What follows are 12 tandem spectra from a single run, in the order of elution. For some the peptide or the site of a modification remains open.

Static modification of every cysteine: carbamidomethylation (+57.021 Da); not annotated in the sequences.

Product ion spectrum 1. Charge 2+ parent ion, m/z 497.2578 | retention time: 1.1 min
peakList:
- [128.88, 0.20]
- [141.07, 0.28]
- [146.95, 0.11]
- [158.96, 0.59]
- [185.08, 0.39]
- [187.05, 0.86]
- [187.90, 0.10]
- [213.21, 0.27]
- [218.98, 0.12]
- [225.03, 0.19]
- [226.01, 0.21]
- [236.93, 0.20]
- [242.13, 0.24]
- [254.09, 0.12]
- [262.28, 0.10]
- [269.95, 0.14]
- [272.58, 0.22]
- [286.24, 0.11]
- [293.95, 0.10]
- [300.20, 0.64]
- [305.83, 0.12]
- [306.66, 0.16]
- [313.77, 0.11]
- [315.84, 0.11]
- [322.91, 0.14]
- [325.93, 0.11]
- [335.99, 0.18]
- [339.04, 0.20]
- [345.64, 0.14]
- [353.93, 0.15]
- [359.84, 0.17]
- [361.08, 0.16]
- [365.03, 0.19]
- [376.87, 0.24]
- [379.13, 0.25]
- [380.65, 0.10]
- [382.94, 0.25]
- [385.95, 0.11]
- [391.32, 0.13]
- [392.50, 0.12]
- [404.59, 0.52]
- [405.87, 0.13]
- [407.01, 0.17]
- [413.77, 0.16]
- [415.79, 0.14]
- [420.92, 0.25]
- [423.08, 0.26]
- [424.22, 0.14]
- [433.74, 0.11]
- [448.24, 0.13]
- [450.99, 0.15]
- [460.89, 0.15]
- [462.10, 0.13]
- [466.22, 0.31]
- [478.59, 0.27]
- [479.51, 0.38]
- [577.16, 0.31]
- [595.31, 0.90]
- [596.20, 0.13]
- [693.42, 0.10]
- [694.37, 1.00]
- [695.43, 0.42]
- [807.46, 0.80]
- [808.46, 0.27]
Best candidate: GELVESHSK(+8.01) (99%)
Modifications: a heavy SILAC label on K9
Protein's organism: Saccharomyces cerevisiae
What each peak is: 158.96 -> a2, 187.05 -> b2, 242.13 -> y2, 300.20 -> b3, 379.13 -> y3, 404.59 -> y7²⁺, 448.24 -> y4-H2O, 466.22 -> y4, 595.31 -> y5, 596.20 -> y5 iso1, 694.37 -> y6, 695.43 -> y6 iso1, 807.46 -> y7, 808.46 -> y7 iso1

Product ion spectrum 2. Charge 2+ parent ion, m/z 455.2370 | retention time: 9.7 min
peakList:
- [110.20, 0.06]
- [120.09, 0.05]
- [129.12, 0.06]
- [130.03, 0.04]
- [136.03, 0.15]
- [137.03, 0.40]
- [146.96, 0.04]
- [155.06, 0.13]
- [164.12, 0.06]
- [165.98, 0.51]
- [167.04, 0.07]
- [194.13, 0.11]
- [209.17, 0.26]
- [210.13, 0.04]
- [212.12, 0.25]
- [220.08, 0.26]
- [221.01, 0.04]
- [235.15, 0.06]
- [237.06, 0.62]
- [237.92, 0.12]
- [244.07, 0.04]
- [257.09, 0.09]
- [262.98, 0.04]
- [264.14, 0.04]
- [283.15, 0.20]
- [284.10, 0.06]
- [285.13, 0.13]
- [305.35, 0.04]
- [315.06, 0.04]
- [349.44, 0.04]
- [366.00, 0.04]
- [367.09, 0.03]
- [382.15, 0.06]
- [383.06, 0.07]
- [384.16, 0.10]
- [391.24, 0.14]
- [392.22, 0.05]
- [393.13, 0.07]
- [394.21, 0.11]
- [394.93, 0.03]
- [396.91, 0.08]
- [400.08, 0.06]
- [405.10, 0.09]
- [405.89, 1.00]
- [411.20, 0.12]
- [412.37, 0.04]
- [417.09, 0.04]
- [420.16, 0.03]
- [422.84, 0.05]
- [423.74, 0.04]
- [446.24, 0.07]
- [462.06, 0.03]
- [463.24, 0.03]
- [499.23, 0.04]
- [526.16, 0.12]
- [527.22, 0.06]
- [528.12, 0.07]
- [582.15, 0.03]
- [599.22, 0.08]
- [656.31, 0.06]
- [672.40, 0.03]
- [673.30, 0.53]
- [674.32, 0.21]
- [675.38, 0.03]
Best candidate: VHFDQAGK(+8.01) (99%)
Modifications: a heavy SILAC label on K8
What each peak is: 120.09 -> immonium F, 137.03 -> y1-H2O, 155.06 -> y1, 194.13 -> y2-H2O, 209.17 -> a2, 212.12 -> y2, 220.08 -> b2-NH3, 237.06 -> b2, 283.15 -> y3, 384.16 -> b3, 394.21 -> y4-NH3, 405.89 -> y7²⁺, 411.20 -> y4, 412.37 -> y4 iso1, 499.23 -> b4, 526.16 -> y5, 599.22 -> a5, 656.31 -> y6-NH3, 673.30 -> y6, 674.32 -> y6 iso1

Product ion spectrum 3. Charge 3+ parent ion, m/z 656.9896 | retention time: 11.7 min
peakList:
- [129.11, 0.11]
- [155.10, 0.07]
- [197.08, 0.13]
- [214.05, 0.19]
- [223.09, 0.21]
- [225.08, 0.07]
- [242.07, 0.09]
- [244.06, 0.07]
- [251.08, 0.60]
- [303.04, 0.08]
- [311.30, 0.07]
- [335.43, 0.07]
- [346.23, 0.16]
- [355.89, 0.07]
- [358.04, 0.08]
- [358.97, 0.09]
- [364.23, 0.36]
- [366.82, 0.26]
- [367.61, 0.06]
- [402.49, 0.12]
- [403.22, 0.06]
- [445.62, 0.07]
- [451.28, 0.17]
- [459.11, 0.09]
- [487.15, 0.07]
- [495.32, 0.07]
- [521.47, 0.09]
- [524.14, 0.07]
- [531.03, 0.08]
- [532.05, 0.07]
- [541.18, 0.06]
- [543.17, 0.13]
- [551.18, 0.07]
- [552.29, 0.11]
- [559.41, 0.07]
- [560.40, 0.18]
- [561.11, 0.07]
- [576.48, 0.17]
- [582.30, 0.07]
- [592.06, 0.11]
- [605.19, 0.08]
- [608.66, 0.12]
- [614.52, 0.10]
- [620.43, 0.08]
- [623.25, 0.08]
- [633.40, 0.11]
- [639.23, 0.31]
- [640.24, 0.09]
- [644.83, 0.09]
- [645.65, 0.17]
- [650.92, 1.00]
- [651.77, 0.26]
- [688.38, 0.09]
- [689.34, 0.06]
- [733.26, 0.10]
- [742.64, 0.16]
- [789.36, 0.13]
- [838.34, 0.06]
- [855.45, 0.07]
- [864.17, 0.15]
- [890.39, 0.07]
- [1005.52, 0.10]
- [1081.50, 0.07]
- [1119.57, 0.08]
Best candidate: QIDQHQVNDTTQQERK via the M+1 peak (98%)
Modifications: none
Protein's organism: Saccharomyces cerevisiae
What each peak is: 129.11 -> y1-H2O, 214.05 -> a2, 225.08 -> b2-NH3, 242.07 -> b2, 303.04 -> y2, 560.40 -> y4 or y9²⁺, 576.48 -> y14³⁺, 605.19 -> b5-NH3, 650.92 -> precursor-H2O³⁺, 688.38 -> y5, 733.26 -> b6-NH3 or y12-H2O²⁺, 742.64 -> y12²⁺, 789.36 -> y6, 864.17 -> y14²⁺, 890.39 -> y7, 1005.52 -> y8, 1119.57 -> y9

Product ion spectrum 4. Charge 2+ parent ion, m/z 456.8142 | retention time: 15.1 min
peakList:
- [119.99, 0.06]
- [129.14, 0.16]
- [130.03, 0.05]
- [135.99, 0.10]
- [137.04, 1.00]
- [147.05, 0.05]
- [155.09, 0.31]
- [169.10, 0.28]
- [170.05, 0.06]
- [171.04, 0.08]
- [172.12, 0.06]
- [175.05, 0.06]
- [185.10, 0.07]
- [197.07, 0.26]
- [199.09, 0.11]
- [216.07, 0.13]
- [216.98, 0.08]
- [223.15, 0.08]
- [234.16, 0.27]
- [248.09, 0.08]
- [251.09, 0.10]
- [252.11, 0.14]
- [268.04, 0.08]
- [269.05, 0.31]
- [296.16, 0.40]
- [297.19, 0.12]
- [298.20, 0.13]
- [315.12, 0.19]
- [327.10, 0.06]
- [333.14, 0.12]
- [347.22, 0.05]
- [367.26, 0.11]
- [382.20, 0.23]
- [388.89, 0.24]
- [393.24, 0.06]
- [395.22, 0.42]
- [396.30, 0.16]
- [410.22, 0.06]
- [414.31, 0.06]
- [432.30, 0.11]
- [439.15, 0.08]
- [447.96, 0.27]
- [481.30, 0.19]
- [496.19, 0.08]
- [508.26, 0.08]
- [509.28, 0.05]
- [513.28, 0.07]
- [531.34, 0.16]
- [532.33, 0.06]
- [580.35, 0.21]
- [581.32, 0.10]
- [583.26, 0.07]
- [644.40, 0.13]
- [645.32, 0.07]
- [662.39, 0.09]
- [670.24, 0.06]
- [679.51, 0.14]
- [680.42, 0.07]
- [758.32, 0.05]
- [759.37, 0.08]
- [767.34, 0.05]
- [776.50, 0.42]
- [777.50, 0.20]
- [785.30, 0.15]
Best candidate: K(+8.01)PIGLIGAK(+8.01) (99%)
Modifications: a heavy SILAC label on K1 and a heavy SILAC label on K9
Protein's organism: Saccharomyces cerevisiae
What each peak is: 137.04 -> y1-H2O, 155.09 -> y1, 216.07 -> b2-H2O, 234.16 -> b2, 347.22 -> b3, 388.89 -> y8²⁺, 396.30 -> y4, 447.96 -> precursor-H2O²⁺, 662.39 -> y7-NH3, 679.51 -> y7, 680.42 -> y7 iso1, 776.50 -> y8, 777.50 -> y8 iso1

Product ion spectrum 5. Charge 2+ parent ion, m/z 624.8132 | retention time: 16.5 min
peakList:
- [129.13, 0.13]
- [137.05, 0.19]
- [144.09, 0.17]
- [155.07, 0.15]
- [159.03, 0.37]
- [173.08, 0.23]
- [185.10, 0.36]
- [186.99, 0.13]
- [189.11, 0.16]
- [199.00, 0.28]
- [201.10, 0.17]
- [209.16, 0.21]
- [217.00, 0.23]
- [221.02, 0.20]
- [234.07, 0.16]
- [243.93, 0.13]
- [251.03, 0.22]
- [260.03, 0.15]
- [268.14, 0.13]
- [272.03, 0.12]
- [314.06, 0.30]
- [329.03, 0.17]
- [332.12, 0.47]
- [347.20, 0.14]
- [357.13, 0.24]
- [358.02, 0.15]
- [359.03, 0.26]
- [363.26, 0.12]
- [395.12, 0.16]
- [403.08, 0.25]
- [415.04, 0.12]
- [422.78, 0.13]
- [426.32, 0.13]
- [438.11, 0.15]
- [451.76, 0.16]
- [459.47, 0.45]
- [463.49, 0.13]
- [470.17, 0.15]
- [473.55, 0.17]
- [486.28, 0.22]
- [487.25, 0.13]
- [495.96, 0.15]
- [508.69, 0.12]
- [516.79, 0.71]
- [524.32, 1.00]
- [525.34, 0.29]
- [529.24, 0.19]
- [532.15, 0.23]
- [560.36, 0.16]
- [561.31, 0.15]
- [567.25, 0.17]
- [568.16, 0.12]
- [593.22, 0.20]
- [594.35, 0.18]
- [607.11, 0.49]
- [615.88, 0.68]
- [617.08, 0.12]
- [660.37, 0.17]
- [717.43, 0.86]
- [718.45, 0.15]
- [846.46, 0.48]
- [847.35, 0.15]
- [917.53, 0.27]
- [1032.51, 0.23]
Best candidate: DTDAEGK(+8.01)PLER(+10.01) (99%)
Modifications: a heavy SILAC label on K7 and a heavy SILAC label on R11
Protein's organism: Saccharomyces cerevisiae
What each peak is: 185.10 -> y1, 189.11 -> a2, 199.00 -> b2-H2O, 217.00 -> b2, 314.06 -> b3-H2O or y2, 332.12 -> b3, 403.08 -> b4, 459.47 -> y8²⁺, 516.79 -> y9²⁺, 524.32 -> y4, 525.34 -> y4 iso1, 532.15 -> b5, 567.25 -> y10²⁺, 615.88 -> precursor-H2O²⁺, 660.37 -> y5, 717.43 -> y6, 718.45 -> y6 iso1, 846.46 -> y7, 847.35 -> y7 iso1, 917.53 -> y8, 1032.51 -> y9

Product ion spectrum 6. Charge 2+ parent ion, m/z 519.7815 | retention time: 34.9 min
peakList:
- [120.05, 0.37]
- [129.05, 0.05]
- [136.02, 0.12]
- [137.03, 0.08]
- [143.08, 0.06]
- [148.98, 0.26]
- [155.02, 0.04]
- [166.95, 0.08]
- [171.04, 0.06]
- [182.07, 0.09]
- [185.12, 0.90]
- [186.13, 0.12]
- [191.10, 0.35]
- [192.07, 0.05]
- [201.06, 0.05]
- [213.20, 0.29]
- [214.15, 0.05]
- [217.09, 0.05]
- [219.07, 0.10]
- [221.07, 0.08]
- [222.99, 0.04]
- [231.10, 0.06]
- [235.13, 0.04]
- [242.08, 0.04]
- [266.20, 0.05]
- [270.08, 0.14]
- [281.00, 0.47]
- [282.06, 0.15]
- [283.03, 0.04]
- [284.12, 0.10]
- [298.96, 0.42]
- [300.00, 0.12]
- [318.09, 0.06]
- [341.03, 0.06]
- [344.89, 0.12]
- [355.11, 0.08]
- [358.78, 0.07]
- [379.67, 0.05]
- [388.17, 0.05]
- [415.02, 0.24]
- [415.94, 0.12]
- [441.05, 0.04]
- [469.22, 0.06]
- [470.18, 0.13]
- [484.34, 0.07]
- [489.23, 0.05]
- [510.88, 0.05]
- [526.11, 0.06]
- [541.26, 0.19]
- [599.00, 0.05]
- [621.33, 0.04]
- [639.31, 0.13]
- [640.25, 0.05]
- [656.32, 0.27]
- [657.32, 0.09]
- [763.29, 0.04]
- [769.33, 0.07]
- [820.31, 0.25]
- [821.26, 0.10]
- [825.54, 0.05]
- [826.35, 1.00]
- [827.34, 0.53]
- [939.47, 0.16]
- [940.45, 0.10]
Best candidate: VLGIDAGEEK(+8.01) (99%)
Modifications: a heavy SILAC label on K10
Protein's organism: Saccharomyces cerevisiae
What each peak is: 155.02 -> y1, 185.12 -> a2, 213.20 -> b2, 242.08 -> a3, 266.20 -> y2-H2O, 270.08 -> b3, 284.12 -> y2, 470.18 -> y4, 510.88 -> precursor-H2O²⁺, 541.26 -> y5, 639.31 -> y6-NH3, 640.25 -> y6-NH3 iso1, 656.32 -> y6, 657.32 -> y6 iso1, 769.33 -> y7, 826.35 -> y8, 827.34 -> y8 iso1, 939.47 -> y9, 940.45 -> y9 iso1

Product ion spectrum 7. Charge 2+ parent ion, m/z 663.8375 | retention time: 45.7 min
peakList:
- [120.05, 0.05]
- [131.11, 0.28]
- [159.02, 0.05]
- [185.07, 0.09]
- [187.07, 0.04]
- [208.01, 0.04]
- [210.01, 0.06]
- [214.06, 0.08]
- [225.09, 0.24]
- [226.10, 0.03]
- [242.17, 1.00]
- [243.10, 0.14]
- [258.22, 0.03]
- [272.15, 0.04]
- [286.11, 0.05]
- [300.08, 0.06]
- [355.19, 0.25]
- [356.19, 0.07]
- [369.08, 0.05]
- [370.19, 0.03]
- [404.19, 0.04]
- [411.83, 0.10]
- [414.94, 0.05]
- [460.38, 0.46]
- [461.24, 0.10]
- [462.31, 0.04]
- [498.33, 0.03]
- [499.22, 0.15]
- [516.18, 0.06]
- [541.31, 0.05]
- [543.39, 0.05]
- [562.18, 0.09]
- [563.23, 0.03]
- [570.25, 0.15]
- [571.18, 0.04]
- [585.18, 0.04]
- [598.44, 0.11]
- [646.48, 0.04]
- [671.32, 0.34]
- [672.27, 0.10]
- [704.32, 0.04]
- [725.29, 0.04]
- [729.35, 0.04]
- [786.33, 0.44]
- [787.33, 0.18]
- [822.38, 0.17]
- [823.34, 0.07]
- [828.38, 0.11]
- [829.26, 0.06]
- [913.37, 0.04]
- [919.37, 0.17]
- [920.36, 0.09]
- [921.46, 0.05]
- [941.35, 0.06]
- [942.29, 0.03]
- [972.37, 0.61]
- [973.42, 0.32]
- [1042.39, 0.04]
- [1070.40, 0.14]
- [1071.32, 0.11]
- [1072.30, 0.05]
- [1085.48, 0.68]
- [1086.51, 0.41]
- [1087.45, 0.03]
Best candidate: LQLWDTAGQER(+10.01) (60%); else LQIWDTAGQER(+10.01) (35%)
What each peak is, taking the likeliest candidate: 159.02 -> immonium W, 185.07 -> y1, 214.06 -> a2, 225.09 -> b2-NH3, 242.17 -> b2, 355.19 -> b3, 356.19 -> b3 iso1, 499.22 -> y4, 541.31 -> b4, 543.39 -> y9²⁺, 570.25 -> y5, 571.18 -> y5 iso1, 598.44 -> y10-H2O²⁺, 671.32 -> y6, 672.27 -> y6 iso1, 729.35 -> a6, 786.33 -> y7, 787.33 -> y7 iso1, 828.38 -> b7, 829.26 -> b7 iso1, 972.37 -> y8, 973.42 -> y8 iso1, 1085.48 -> y9, 1086.51 -> y9 iso1

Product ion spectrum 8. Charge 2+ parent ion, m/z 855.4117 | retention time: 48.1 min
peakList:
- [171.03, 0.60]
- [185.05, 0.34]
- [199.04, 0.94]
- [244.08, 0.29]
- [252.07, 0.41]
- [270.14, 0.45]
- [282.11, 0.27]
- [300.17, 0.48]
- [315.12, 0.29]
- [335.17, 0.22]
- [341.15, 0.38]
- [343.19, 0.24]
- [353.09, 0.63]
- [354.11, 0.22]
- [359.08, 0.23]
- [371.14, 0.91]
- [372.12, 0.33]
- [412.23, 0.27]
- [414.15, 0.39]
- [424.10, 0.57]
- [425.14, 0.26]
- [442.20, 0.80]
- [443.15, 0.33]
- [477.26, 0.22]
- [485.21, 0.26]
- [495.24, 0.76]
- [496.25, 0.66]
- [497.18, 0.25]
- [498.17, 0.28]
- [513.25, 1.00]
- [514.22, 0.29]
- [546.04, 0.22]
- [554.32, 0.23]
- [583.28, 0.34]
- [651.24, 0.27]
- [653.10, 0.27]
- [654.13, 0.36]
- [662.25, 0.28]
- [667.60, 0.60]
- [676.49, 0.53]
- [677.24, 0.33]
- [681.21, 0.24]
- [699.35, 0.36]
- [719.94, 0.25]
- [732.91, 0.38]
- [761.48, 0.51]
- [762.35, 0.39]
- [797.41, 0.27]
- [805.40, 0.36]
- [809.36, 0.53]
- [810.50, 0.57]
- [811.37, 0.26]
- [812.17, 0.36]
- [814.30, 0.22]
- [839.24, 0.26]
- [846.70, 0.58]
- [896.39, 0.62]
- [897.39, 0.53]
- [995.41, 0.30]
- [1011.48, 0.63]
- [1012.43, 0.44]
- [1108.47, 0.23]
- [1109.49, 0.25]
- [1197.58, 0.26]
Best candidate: TPTAAAWDSPESHIGVA (99%)
Modifications: none
Protein's organism: Saccharomyces cerevisiae
Peptide ends: one end was not made by the enzyme
What each peak is: 171.03 -> a2, 199.04 -> b2, 282.11 -> b3-H2O, 300.17 -> b3, 341.15 -> y4-H2O, 343.19 -> a4, 353.09 -> b4-H2O, 354.11 -> b4-H2O iso1, 359.08 -> y4, 371.14 -> b4, 372.12 -> b4 iso1, 424.10 -> b5-H2O, 442.20 -> b5, 485.21 -> a6, 495.24 -> b6-H2O, 513.25 -> b6, 514.22 -> b6 iso1, 583.28 -> y6, 681.21 -> b7-H2O, 699.35 -> b7, 732.91 -> b14²⁺, 761.48 -> b15²⁺, 809.36 -> y8, 814.30 -> b8, 846.70 -> precursor-H2O²⁺, 896.39 -> y9, 1011.48 -> y10, 1012.43 -> y10 iso1, 1109.49 -> b11-H2O, 1197.58 -> y11

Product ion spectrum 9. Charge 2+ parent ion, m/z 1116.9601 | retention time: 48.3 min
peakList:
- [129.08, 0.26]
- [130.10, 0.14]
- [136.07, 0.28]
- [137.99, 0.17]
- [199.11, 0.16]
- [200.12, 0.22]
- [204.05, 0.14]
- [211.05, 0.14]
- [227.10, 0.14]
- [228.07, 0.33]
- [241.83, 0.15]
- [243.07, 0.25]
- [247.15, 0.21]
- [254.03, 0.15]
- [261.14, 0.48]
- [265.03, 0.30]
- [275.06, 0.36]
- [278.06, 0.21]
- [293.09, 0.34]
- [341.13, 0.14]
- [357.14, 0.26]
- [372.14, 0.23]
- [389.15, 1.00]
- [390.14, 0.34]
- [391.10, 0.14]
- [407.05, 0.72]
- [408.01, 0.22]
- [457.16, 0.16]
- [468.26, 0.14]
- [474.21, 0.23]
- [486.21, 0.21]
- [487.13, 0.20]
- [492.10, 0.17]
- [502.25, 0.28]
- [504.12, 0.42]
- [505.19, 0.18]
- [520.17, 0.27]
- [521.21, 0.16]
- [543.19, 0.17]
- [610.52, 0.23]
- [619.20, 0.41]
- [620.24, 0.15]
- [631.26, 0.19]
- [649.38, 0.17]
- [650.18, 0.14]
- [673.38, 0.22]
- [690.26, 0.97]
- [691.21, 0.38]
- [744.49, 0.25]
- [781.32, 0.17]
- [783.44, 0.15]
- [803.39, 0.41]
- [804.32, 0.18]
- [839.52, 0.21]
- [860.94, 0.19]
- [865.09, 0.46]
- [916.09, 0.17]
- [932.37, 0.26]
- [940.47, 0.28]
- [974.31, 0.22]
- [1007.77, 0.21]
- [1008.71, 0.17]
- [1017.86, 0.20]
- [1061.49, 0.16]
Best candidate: EYNLEEYDDEEIADNEGGK via the M+1 peak (99%)
Modifications: none
Protein's organism: Saccharomyces cerevisiae
What each peak is: 129.08 -> y1-H2O, 136.07 -> immonium Y, 204.05 -> y2, 243.07 -> y3-H2O, 261.14 -> y3, 265.03 -> a2, 275.06 -> b2-H2O, 293.09 -> b2, 372.14 -> y4-H2O, 389.15 -> b3-H2O, 407.05 -> b3, 408.01 -> b3 iso1, 486.21 -> y5-H2O, 492.10 -> a4, 502.25 -> b4-H2O, 504.12 -> y5, 505.19 -> y5 iso1, 520.17 -> b4, 619.20 -> y6, 620.24 -> y6 iso1, 631.26 -> b5-H2O, 690.26 -> y7, 691.21 -> y7 iso1, 803.39 -> y8, 804.32 -> y8 iso1, 932.37 -> y9, 1061.49 -> y10

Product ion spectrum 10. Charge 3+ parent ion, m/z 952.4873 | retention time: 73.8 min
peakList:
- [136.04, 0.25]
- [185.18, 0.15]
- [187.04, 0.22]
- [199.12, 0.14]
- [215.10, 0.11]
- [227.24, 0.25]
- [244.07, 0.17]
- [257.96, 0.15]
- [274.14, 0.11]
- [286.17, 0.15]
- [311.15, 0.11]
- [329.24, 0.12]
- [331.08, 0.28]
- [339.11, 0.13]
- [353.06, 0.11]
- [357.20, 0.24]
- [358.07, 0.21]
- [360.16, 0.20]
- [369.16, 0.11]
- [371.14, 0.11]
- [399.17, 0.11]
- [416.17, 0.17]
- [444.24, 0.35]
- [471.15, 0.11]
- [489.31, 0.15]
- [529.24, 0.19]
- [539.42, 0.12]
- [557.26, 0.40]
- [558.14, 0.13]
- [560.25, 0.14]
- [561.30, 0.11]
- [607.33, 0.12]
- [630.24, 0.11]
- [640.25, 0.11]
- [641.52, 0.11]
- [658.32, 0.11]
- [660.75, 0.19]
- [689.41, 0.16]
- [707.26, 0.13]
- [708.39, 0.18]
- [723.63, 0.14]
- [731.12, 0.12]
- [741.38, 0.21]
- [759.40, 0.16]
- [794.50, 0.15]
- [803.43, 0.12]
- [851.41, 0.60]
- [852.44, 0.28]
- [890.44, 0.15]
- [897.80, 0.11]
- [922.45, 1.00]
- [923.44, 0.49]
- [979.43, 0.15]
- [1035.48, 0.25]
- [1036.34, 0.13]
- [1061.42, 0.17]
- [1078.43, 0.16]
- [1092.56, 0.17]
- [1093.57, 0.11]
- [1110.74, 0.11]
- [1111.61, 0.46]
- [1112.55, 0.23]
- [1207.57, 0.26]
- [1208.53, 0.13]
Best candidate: IGCLITTYGVGELSALN(+0.98)GIAGSFAENVK (90%)
Modifications: deamidation on N17
Protein's organism: Saccharomyces cerevisiae
What each peak is: 136.04 -> immonium Y, 331.08 -> b3, 360.16 -> y3, 416.17 -> a4, 444.24 -> b4, 489.31 -> y4, 557.26 -> b5, 558.14 -> b5 iso1, 560.25 -> y5, 658.32 -> b6, 689.41 -> y6-H2O or b13²⁺, 707.26 -> y6, 741.38 -> b7-H2O, 759.40 -> b7, 794.50 -> y7, 851.41 -> y8, 852.44 -> y8 iso1, 922.45 -> y9 or b8, 979.43 -> b9, 1035.48 -> y10, 1036.34 -> y10 iso1, 1092.56 -> y11, 1093.57 -> y11 iso1, 1207.57 -> y12, 1208.53 -> y12 iso1

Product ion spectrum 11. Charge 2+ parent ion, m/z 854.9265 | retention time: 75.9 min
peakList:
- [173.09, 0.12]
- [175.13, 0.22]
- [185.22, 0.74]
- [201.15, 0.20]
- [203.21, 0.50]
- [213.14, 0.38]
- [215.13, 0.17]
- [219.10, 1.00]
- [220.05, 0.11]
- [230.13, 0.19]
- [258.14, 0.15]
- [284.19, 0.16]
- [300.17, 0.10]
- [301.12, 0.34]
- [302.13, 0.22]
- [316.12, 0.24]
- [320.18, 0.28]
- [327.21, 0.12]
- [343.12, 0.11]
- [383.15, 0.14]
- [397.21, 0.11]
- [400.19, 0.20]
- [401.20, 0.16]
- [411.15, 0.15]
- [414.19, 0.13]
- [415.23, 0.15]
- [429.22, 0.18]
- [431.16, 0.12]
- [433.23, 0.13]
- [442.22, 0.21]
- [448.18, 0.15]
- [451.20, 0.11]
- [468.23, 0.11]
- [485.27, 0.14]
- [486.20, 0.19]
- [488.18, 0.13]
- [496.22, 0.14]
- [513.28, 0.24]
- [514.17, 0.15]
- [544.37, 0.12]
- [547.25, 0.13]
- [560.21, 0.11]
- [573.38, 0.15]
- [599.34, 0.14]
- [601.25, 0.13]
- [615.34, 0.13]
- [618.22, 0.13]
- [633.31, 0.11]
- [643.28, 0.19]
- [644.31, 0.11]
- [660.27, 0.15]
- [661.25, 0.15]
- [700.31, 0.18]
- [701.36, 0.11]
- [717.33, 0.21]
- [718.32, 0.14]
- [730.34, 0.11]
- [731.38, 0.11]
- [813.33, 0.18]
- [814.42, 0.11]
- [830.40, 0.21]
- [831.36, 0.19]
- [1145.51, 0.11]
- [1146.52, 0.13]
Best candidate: VINDAFGIEEGLMTTV (99%)
Modifications: none
Peptide ends: one end was not made by the enzyme
What each peak is: 185.22 -> a2, 201.15 -> y2-H2O, 213.14 -> b2, 219.10 -> y2, 320.18 -> y3, 327.21 -> b3, 414.19 -> a4, 433.23 -> y4-H2O, 442.22 -> b4, 451.20 -> y4, 485.27 -> a5, 496.22 -> b5-NH3, 513.28 -> b5, 643.28 -> b6-NH3, 644.31 -> b6-NH3 iso1, 660.27 -> b6, 700.31 -> b7-NH3, 717.33 -> b7, 830.40 -> b8, 1145.51 -> b11

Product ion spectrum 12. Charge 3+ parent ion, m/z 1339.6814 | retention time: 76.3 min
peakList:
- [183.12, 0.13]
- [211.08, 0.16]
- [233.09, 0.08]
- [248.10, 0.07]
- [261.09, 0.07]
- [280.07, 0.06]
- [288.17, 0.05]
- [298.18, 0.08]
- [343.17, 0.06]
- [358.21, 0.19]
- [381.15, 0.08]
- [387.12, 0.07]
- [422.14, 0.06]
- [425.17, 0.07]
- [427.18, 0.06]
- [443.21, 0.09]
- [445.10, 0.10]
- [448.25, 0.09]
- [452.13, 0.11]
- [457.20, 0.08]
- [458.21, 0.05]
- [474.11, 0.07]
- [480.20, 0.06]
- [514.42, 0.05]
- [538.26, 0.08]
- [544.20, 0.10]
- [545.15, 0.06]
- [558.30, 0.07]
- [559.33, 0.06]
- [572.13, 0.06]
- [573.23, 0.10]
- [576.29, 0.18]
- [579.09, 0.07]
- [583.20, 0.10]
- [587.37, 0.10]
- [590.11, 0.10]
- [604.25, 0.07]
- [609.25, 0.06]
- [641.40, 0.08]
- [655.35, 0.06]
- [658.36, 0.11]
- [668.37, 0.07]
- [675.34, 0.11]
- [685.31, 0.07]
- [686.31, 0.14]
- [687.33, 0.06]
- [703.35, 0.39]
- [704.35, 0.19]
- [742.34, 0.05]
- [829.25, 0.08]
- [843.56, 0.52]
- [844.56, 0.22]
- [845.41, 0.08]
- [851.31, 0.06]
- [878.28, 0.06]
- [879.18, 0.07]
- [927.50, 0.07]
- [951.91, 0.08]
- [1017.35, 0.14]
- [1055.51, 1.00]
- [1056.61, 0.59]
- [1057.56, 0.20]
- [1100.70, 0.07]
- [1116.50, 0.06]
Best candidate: IFSAANVPIEWESCDVSPIFVN(+0.98)GLTTIPDPAVQSITK (90%)
Modifications: deamidation on N22
Protein's organism: Saccharomyces cerevisiae
What each peak is: 233.09 -> a2, 248.10 -> y2, 261.09 -> b2, 343.17 -> y3-H2O, 448.25 -> y4, 457.20 -> b9²⁺, 558.30 -> y5-H2O, 576.29 -> y5, 604.25 -> b6, 658.36 -> y6-NH3, 675.34 -> y6, 685.31 -> b7-H2O, 686.31 -> b7-NH3 or y13²⁺, 703.35 -> b7, 704.35 -> b7 iso1, 742.34 -> y14²⁺, 843.56 -> y8, 844.56 -> y8 iso1, 1055.51 -> y10

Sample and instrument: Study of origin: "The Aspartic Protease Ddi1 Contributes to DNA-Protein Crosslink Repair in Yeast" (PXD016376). Organism of origin: Saccharomyces cerevisiae. The study asks whether the conserved aspartic protease Ddi1 helps repair DNA-protein crosslinks in budding yeast. Chromatin from yeast lacking WSS1 and DDI1, complemented with either wild-type DDI1 or the protease-dead ddi1-D220A and treated with hydroxyurea, was compared by SILAC proteomics. Recorded for this sample: material: chromatin fraction. The proteins were cleaved with trypsin. Which instrument and fragmentation? Orbitrap Fusion and HCD. Fragments were measured at unit resolution, so match them within 0.5 m/z.